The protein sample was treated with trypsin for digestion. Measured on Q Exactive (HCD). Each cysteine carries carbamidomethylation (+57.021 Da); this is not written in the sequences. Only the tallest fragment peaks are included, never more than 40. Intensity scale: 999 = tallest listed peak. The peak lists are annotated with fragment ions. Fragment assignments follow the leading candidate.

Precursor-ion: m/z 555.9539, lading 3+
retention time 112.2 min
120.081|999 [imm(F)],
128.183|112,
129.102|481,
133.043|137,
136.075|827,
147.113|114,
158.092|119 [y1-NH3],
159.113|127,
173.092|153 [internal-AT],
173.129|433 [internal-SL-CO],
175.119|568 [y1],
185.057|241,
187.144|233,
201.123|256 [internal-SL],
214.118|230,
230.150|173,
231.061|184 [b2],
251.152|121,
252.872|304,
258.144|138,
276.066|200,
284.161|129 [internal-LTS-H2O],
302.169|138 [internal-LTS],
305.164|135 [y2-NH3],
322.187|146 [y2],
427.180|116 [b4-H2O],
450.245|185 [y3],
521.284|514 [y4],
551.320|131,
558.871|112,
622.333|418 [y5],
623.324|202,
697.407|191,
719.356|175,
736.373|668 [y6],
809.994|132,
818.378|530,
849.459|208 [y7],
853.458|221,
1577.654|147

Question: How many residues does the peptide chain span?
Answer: Residues: 15.

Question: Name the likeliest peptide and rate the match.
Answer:
1. DDLTSLATLNTAQFR - 99%

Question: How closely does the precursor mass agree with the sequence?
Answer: Against the calculated m/z of 555.9529, the error is +1.7 ppm.

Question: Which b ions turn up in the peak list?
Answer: b2.